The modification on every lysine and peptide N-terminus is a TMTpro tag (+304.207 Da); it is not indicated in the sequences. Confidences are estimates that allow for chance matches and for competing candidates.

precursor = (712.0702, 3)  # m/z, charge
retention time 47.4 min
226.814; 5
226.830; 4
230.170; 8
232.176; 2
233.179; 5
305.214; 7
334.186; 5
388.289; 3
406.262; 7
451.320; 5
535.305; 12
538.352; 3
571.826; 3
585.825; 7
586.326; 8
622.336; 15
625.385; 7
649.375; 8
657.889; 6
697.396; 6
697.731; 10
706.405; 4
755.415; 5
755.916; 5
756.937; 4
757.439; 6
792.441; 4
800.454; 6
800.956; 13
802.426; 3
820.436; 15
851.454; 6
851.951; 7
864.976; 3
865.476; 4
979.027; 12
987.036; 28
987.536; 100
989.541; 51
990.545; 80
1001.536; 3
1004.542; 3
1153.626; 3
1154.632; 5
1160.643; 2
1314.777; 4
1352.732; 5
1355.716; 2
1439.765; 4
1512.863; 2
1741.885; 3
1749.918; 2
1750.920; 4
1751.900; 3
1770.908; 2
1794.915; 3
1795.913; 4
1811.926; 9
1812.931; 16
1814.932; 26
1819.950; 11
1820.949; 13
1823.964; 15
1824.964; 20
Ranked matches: {"TESPTPPRPLESSK": 0.99}
Precursor error: -1.8 ppm
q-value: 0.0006
Source protein: Outer membrane protein beta-barrel domain-containing protein (Bd3226, Q6MID6)
Observed mass: 2133.189 Da
Residues whose order the peaks leave open: P4-T5, P6-R8, P9-E11
Fragment annotation:
226.814; 5 <?>
226.830; 4 <?>
230.170; 8 <?>
232.176; 2 <?>
233.179; 5 <?>
305.214; 7 <intact tag>
334.186; 5 <?>
388.289; 3 <?>
406.262; 7 <b1+>
451.320; 5 <y1+>
535.305; 12 <b2+>
538.352; 3 <y2+>
571.826; 3 <?>
585.825; 7 <b8++>
586.326; 8 <b8++ isotope>
622.336; 15 <b3+>
625.385; 7 <y3+>
649.375; 8 <y9-NH3++>
657.889; 6 <y9++>
697.396; 6 <?>
697.731; 10 <?>
706.405; 4 <?>
755.415; 5 <b11++>
755.916; 5 <b11++ isotope>
756.937; 4 <y11++>
757.439; 6 <y11++ isotope>
792.441; 4 <a5+>
800.454; 6 <y12++>
800.956; 13 <?>
802.426; 3 <b5-H2O+>
820.436; 15 <b5+>
851.454; 6 <?>
851.951; 7 <?>
864.976; 3 <y13++>
865.476; 4 <y13++ isotope>
979.027; 12 <?>
987.036; 28 <?>
987.536; 100 <?>
989.541; 51 <?>
990.545; 80 <?>
1001.536; 3 <?>
1004.542; 3 <?>
1153.626; 3 <b8-NH3+>
1154.632; 5 <?>
1160.643; 2 <?>
1314.777; 4 <y9+>
1352.732; 5 <?>
1355.716; 2 <?>
1439.765; 4 <?>
1512.863; 2 <y11+>
1741.885; 3 <?>
1749.918; 2 <?>
1750.920; 4 <?>
1751.900; 3 <?>
1770.908; 2 <?>
1794.915; 3 <?>
1795.913; 4 <?>
1811.926; 9 <?>
1812.931; 16 <?>
1814.932; 26 <?>
1819.950; 11 <?>
1820.949; 13 <?>
1823.964; 15 <?>
1824.964; 20 <?>

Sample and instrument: Sample organism: Bdellovibrio bacteriovorus HD100. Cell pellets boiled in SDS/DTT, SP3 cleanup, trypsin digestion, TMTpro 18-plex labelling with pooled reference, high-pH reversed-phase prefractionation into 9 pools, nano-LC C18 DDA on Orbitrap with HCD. Proteins were cut into peptides with trypsin. Instrument | Orbitrap Fusion Lumos.